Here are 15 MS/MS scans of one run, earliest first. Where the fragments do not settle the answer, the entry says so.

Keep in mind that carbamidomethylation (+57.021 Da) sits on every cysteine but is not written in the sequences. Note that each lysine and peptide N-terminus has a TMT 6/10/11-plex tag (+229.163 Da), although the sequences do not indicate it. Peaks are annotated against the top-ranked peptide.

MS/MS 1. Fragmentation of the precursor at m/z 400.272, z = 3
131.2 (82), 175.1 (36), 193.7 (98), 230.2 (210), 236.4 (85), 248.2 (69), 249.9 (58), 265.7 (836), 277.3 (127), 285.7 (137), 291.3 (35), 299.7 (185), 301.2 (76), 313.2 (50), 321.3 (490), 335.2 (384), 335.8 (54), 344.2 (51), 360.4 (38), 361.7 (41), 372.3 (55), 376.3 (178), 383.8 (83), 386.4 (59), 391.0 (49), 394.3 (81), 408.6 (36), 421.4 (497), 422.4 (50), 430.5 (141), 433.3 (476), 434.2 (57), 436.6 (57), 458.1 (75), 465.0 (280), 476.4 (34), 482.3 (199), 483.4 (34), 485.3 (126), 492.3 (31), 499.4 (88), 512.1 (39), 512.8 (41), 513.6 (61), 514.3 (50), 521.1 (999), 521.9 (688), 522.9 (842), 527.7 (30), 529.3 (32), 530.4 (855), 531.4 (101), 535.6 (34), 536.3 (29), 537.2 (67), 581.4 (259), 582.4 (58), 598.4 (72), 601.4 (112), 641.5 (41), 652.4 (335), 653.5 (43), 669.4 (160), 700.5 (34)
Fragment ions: 376.3 -> y1+ +K, 433.3 -> y2+ +G, 530.4 -> y3+ +P, 265.7 -> y3++, 700.5 -> y5+ +LG, 386.4 -> b1+ +R, 193.7 -> b1++, 499.4 -> b2+ +L, 669.4 -> b4+ +LG, 335.2 -> b4++, 383.8 -> b5++ +P, 482.3 -> b2-NH3+, 394.3 -> prec-H2O+++, 434.2 -> y2+ 13C, 483.4 -> b2-NH3+ 13C, 531.4 -> y3+ 13C
Best candidate: RLLGPGK
Confidence in the match: more likely than not, 75%

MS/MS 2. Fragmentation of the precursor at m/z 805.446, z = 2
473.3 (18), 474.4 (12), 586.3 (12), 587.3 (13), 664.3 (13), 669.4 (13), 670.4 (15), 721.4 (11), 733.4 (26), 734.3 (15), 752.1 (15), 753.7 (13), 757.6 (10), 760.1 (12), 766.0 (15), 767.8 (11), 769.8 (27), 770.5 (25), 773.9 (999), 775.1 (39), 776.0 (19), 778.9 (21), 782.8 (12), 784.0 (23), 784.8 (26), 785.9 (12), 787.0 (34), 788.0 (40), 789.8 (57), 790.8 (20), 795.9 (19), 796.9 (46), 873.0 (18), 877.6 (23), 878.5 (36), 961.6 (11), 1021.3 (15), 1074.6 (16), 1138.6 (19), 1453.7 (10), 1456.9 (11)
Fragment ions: 877.6 -> y6+, 733.4 -> b4+, 734.3 -> b4+ 13C
Best candidate: QDIM[Oxidation]PTTTTK
Confidence in the match: highly likely, 90%

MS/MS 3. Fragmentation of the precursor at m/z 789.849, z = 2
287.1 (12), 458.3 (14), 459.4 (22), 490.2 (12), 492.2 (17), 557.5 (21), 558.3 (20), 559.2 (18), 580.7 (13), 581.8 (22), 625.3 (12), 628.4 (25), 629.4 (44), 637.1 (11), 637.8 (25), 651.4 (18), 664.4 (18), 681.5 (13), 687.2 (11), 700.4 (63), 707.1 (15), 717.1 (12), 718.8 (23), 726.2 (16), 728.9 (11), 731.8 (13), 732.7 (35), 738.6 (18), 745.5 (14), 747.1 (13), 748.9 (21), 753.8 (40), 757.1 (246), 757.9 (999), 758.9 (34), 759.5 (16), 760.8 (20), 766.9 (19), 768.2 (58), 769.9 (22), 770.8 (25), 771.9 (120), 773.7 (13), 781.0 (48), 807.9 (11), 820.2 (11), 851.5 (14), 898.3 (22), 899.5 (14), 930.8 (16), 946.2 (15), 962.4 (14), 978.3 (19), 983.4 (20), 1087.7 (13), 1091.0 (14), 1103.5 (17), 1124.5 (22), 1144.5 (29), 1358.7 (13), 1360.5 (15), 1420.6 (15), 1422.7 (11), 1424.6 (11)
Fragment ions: 898.3 -> y7-NH3+, 781.0 -> prec-H2O++, 899.5 -> y7-NH3+ 13C
Best candidate: DMTSGYVCTCR
Confidence in the match: highly likely, 90%

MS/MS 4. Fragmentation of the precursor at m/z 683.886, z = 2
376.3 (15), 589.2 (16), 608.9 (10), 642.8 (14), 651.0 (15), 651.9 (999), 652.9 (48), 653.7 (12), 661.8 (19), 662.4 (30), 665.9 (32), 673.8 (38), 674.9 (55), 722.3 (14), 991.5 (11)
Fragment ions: 376.3 -> y1+ +K, 674.9 -> prec-H2O++
Best candidate: ETEM[Oxidation]ALAK
Confidence in the match: highly likely, 90%

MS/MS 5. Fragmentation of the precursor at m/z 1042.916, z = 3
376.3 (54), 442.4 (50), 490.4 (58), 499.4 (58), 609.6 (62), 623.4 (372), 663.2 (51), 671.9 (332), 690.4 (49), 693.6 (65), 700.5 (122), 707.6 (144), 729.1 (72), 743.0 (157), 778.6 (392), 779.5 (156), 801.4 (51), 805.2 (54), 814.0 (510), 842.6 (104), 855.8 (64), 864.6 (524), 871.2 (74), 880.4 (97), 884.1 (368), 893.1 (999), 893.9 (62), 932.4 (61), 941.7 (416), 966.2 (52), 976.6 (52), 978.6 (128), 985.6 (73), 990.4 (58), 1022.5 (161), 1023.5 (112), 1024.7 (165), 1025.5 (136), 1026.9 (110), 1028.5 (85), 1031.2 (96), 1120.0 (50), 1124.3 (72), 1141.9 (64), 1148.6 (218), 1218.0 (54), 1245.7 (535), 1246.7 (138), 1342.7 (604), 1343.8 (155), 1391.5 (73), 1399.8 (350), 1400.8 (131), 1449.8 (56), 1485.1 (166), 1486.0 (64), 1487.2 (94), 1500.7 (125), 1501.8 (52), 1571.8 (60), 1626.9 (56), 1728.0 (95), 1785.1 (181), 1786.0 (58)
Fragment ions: 376.3 -> y1+ +K, 779.5 -> y5+, 880.4 -> y6+ +T, 1148.6 -> y9+ +PGN, 1245.7 -> y10+ +P, 1342.7 -> y11+ +P, 1399.8 -> y12+ +G, 700.5 -> y12++, 1500.7 -> y13+ +T, 1571.8 -> y14+ +A, 1120.0 -> y19++, 442.4 -> b2+ +VL, 499.4 -> b3+ +G, 801.4 -> b6+ +QSS, 707.6 -> b10++, 1485.1 -> b11+ +A, 743.0 -> b11++, 778.6 -> b12++ +A, 1626.9 -> b13+ +A, 814.0 -> b13++, 1728.0 -> b14+ +T, 864.6 -> b14++, 1785.1 -> b15+ +G, 1124.3 -> b20++, 976.6 -> y7-H2O+, 623.4 -> b8++ or y10++, 671.9 -> b9++ or y11++, 884.1 -> b15-H2O++ or y17-H2O++, 893.1 -> y17++ or b15++, 941.7 -> y18++ or b16++, 1246.7 -> y10+ 13C, 1343.8 -> y11+ 13C, 1400.8 -> y12+ 13C, 1486.0 -> b11+ 13C, 1501.8 -> y13+ 13C, 1786.0 -> b15+ 13C
Best candidate: VLGQSSSKPAAAATGPPPGNTSSTQK
Confidence in the match: almost certain, 99%

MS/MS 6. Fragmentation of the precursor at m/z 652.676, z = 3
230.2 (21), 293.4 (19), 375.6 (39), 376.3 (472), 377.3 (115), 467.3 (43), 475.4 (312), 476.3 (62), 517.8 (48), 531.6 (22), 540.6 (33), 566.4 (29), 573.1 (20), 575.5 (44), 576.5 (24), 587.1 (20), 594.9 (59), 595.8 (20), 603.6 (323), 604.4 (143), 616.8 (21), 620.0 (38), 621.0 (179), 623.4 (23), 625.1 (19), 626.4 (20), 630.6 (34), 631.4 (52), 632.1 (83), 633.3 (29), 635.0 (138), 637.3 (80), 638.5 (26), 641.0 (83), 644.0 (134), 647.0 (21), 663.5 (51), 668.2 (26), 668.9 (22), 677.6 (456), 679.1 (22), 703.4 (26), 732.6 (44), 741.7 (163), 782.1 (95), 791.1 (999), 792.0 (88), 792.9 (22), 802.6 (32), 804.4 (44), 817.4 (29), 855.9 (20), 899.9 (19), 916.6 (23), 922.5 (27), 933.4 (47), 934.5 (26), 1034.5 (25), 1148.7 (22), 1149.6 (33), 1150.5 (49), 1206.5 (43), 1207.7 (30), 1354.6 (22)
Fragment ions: 376.3 -> y1+ +K, 475.4 -> y2+ +V, 603.6 -> y3+ +Q, 922.5 -> y6+ +DGF, 641.0 -> y9++ +QET, 804.4 -> b5+, 933.4 -> b6+ +E, 467.3 -> b6++, 1034.5 -> b7+ +T, 517.8 -> b7++, 1149.6 -> b8+ +D, 1206.5 -> b9+ +G, 677.6 -> b10++ +F, 791.1 -> b12++ +QV, 632.1 -> y9-H2O++, 594.9 -> b9-H2O++, 741.7 -> b11++ or y11++, 782.1 -> b12-H2O++ or y12-NH3++, 377.3 -> y1+ 13C, 476.3 -> y2+ 13C, 604.4 -> y3+ 13C, 934.5 -> b6+ 13C, 1207.7 -> b9+ 13C
Best candidate: M[Oxidation]PTTQETDGFQVK
Confidence in the match: almost certain, 99%

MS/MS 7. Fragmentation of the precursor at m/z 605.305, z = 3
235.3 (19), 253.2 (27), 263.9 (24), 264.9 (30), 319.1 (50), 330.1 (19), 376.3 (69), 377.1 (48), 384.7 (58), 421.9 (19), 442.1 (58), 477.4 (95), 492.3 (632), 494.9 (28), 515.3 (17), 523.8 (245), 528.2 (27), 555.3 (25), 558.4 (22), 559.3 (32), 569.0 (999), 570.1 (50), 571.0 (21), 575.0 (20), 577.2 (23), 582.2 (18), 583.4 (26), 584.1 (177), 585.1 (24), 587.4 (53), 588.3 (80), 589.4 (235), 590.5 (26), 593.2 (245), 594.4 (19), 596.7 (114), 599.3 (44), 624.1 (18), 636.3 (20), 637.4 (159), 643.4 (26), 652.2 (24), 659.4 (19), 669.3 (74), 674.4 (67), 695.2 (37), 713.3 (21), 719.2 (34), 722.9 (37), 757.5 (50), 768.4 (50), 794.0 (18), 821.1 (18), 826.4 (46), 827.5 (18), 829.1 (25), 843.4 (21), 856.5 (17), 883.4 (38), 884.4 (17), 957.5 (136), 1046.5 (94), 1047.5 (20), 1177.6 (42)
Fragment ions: 376.3 -> y1+ +K, 477.4 -> y2+ +T, 637.4 -> y3+ +C, 768.4 -> y4+ +M, 384.7 -> y4++, 494.9 -> y6++ +GY, 826.4 -> b5+, 883.4 -> b6+ +G, 1046.5 -> b7+ +Y, 523.8 -> b7++, 1177.6 -> b8+ +M, 589.4 -> b8++, 669.3 -> b9++ +C, 827.5 -> b5+ 13C, 884.4 -> b6+ 13C, 1047.5 -> b7+ 13C
Best candidate: GTFYQGYMCTK
Confidence in the match: highly likely, 90%

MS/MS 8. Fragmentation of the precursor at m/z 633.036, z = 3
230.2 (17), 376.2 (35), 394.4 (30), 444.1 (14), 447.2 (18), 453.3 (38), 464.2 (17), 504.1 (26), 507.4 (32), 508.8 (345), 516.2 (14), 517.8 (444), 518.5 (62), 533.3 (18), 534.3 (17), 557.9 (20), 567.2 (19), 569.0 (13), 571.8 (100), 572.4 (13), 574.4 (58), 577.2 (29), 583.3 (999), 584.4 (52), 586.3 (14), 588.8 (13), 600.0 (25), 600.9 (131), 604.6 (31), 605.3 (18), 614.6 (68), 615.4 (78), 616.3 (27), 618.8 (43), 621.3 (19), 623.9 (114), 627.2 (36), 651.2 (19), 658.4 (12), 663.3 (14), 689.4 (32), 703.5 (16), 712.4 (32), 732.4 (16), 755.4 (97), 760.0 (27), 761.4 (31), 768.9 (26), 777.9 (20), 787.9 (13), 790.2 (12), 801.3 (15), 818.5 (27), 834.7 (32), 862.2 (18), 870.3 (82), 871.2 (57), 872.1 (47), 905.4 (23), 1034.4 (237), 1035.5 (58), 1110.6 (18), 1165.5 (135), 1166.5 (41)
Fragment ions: 755.4 -> y6+, 777.9 -> y11++, 394.4 -> b3++ +LSK, 571.8 -> b6++ +PEE, 712.4 -> b9++ +PPS, 760.0 -> b10-H2O++, 627.2 -> prec-H2O+++
Best candidate: LSKPEEPPSIWR
Confidence in the match: highly likely, 90%

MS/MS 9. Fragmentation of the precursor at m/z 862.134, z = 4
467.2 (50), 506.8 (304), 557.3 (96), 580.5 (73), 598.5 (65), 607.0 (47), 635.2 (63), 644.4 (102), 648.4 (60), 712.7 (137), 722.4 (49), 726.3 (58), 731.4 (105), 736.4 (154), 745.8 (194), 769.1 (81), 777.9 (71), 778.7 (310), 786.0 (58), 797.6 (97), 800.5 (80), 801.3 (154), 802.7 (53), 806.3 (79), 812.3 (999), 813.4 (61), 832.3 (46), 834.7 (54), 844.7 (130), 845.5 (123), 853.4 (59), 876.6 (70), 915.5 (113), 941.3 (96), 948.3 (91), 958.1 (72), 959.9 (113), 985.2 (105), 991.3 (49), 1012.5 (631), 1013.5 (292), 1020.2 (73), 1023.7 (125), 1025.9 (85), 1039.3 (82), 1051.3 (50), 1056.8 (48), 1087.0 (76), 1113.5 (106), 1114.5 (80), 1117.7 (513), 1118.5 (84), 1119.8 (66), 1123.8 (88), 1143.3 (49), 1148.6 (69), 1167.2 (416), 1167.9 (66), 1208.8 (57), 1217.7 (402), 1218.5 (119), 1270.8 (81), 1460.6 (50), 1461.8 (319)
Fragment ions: 467.2 -> y3+ +YER, 580.5 -> y4+ +L, 800.5 -> y6+ +GY, 915.5 -> y7+ +D, 1012.5 -> y8+ +P, 506.8 -> y8++, 1113.5 -> y9+ +T, 557.3 -> y9++, 959.9 -> y16++, 1023.7 -> y17++ +Q, 1123.8 -> y19++ +SL, 644.4 -> b8++, 1117.7 -> b16++, 1167.2 -> b17++ +V, 1217.7 -> b18++ +T, 726.3 -> y5-NH3+, 1013.5 -> y8+ 13C, 1114.5 -> y9+ 13C
Best candidate: DFDCCCLSLQPCHDPVVTPDGYLYER
Confidence in the match: almost certain, 99%

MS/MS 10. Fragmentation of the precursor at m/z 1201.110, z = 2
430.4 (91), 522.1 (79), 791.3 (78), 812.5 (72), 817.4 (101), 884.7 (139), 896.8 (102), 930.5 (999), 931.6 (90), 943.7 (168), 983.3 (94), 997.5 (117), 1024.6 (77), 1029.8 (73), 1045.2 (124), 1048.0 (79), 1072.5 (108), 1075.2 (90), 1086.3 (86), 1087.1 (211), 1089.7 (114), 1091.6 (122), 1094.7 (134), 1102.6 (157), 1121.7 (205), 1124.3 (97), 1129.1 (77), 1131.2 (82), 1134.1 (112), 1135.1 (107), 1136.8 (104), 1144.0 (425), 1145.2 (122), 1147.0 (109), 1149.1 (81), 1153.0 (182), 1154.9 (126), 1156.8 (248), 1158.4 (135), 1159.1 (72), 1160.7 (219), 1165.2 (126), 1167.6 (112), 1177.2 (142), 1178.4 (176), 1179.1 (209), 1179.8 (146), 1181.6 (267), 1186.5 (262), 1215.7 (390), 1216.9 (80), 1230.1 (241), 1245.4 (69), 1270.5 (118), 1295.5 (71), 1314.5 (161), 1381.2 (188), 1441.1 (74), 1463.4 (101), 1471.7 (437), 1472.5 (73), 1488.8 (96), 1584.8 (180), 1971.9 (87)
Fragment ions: 817.4 -> y7+, 930.5 -> y8+ +L, 1215.7 -> y11+ +GLD, 1971.9 -> y18+, 1029.8 -> y19++ +S, 430.4 -> b2+ +LS, 812.5 -> b6+, 943.7 -> b7+ +M, 1186.5 -> b9+ +QD, 1471.7 -> b12+ +GLD, 1584.8 -> b13+ +L, 1158.4 -> y10+ or a9+, 931.6 -> y8+ 13C, 1216.9 -> y11+ 13C, 1472.5 -> b12+ 13C
Best candidate: LSPTPSMQDGLDLPSETDLR
Confidence in the match: highly likely, 90%

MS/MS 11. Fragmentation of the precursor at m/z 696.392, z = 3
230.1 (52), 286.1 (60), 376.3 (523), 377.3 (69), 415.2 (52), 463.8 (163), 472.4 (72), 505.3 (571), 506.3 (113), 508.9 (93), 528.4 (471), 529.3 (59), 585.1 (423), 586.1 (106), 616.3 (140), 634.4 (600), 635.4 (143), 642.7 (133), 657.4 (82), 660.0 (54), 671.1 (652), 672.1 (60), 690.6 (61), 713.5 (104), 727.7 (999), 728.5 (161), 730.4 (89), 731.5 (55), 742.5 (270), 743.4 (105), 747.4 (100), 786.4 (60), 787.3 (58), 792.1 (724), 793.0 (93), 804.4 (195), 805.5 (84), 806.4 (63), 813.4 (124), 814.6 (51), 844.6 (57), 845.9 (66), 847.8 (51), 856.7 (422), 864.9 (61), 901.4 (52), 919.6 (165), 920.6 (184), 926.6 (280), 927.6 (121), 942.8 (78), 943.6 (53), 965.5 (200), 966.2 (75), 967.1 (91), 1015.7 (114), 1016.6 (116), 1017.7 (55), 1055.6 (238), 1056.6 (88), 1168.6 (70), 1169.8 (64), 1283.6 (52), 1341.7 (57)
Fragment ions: 376.3 -> y1+ +K, 505.3 -> y2+ +E, 634.4 -> y3+ +E, 747.4 -> y4+ +L, 804.4 -> y5+ +G, 919.6 -> y6+ +D, 864.9 -> y14++, 742.5 -> b5+, 813.4 -> b6+ +A, 926.6 -> b7+ +L, 463.8 -> b7++, 1055.6 -> b8+ +E, 528.4 -> b8++, 1168.6 -> b9+ +I, 585.1 -> b9++, 1283.6 -> b10+ +D, 642.7 -> b10++, 671.1 -> b11++ +G, 727.7 -> b12++ +L, 792.1 -> b13++ +E, 856.7 -> b14++ +E, 616.3 -> y3-H2O+, 730.4 -> y4-NH3+, 786.4 -> y5-H2O+, 901.4 -> y6-H2O+, 377.3 -> y1+ 13C, 506.3 -> y2+ 13C, 635.4 -> y3+ 13C, 731.5 -> y4-NH3+ 13C, 743.4 -> b5+ 13C, 805.5 -> y5+ 13C, 814.6 -> b6+ 13C, 927.6 -> b7+ 13C, 1056.6 -> b8+ 13C, 1169.8 -> b9+ 13C
Best candidate: ENLGVALEIDGLEEK
Confidence in the match: almost certain, 99%

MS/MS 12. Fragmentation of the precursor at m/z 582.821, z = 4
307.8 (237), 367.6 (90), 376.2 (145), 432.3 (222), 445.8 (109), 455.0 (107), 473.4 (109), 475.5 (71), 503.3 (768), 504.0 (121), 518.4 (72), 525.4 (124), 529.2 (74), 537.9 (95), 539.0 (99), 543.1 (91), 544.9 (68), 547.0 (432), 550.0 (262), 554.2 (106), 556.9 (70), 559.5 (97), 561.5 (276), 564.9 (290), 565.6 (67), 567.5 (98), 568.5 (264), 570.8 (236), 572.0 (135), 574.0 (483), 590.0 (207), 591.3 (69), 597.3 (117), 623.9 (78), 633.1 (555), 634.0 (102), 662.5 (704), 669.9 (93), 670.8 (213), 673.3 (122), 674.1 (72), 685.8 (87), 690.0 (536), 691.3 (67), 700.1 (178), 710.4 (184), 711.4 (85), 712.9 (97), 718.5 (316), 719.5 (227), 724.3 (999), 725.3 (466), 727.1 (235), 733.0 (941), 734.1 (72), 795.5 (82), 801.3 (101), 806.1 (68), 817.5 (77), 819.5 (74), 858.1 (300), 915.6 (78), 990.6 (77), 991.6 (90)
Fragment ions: 432.3 -> y4+, 662.5 -> y9++, 801.3 -> y11++ +YD, 858.1 -> y12++ +L, 915.6 -> y13++ +D, 307.8 -> b3++ +LRD, 445.8 -> b5++ +LY, 503.3 -> b6++ +D, 547.0 -> b9+++ +KFE, 633.1 -> b11+++ +EE, 670.8 -> b12+++ +L, 543.1 -> y5-H2O+, 597.3 -> b3-NH3+, 690.0 -> y6+ or b13+++
Best candidate: LRDLYDKFEEELGSR
Confidence in the match: almost certain, 99%

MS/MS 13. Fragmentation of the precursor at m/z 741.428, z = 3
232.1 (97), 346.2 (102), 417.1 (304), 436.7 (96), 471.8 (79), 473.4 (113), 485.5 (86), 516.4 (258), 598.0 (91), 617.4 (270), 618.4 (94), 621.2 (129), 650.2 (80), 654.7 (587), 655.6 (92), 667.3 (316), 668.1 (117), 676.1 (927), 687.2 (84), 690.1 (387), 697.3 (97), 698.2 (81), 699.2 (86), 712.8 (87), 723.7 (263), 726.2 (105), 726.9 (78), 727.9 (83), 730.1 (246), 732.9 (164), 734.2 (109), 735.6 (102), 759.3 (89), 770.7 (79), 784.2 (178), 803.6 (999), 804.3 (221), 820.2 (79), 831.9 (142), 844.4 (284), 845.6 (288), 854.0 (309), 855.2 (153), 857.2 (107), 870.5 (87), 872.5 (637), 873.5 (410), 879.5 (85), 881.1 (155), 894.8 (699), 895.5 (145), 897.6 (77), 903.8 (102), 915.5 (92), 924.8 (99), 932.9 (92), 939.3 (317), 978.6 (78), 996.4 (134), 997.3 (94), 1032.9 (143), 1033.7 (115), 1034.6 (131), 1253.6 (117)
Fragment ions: 232.1 -> y2+ +GR, 346.2 -> y3+ +N, 417.1 -> y4+ +A, 516.4 -> y5+ +V, 617.4 -> y6+ +T, 844.4 -> y8+ +NL, 915.5 -> y9+ +A, 1253.6 -> y12+ +PQL, 676.1 -> y13++ +P, 732.9 -> y14++ +L, 759.3 -> b5+, 872.5 -> b6+ +L, 598.0 -> b9++ +PPQ, 654.7 -> b10++ +L, 690.1 -> b11++ +A, 803.6 -> b13++ +NL, 854.0 -> b14++ +T, 903.8 -> b15++ +V, 939.3 -> b16++ +A, 996.4 -> b17++ +N, 894.8 -> b15-H2O++, 735.6 -> prec-H2O+++, 618.4 -> y6+ 13C, 873.5 -> b6+ 13C
Best candidate: LVTTDLPPQLANLTVANGR
Confidence in the match: almost certain, 99%

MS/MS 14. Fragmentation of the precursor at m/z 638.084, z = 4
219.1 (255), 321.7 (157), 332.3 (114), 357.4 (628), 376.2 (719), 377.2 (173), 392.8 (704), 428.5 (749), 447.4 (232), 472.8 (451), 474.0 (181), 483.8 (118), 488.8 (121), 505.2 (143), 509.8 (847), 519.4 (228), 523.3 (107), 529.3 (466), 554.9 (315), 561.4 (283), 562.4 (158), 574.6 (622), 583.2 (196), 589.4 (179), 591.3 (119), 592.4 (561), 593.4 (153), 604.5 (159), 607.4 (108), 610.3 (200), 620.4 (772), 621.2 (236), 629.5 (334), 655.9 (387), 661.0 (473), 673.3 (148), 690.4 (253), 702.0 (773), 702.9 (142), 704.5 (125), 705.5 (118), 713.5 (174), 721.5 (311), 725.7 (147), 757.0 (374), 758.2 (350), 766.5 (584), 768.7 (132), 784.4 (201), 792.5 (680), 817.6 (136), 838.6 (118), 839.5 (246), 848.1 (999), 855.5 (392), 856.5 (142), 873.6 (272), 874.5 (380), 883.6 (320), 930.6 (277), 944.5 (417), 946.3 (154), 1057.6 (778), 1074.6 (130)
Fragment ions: 376.2 -> y1+ +K, 447.4 -> y2+ +A, 561.4 -> y3+ +N, 690.4 -> y4+ +E, 483.8 -> y6++ +YI, 519.4 -> y7++ +A, 554.9 -> y8++ +A, 620.4 -> y9++ +M, 702.0 -> y10++ +Y, 766.5 -> y11++ +E, 848.1 -> y12++ +Y, 883.6 -> y13++ +A, 713.5 -> b5+, 784.4 -> b6+ +A, 855.5 -> b7+ +A, 574.6 -> b9++ +YE, 655.9 -> b10++ +Y, 721.5 -> b11++ +M, 757.0 -> b12++ +A, 792.5 -> b13++ +A, 930.6 -> b15++ +YI, 673.3 -> y4-NH3+, 377.2 -> y1+ 13C, 856.5 -> b7+ 13C
Best candidate: VNAQAAAYEYMAAYIENAK
Confidence in the match: almost certain, 99%

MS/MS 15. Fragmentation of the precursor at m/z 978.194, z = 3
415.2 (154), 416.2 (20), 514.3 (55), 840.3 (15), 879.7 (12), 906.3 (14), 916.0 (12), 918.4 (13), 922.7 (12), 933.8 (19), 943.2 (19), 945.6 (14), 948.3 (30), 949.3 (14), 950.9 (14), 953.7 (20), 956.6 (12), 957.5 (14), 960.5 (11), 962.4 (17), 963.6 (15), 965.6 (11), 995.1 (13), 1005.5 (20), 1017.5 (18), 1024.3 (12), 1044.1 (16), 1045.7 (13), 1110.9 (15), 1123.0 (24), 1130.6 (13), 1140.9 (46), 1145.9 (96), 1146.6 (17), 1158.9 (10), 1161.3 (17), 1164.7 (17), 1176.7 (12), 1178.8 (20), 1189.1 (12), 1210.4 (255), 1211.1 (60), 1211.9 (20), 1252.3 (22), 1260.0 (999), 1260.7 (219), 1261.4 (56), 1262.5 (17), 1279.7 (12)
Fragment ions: 415.2 -> y4+, 514.3 -> y5+ +V, 1145.9 -> b20++, 1210.4 -> b21++ +E, 1260.0 -> b22++ +V, 416.2 -> y4+ 13C
Best candidate: GPVVPAFALWDGELLTHSGLEVPEGL
Confidence in the match: about even, 60%

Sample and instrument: Biological source: Homo sapiens. Proteins were proteolysed with trypsin. How were the spectra acquired? On Orbitrap Fusion Lumos, using CID. The fragment scans are low resolution (about ±0.5 m/z).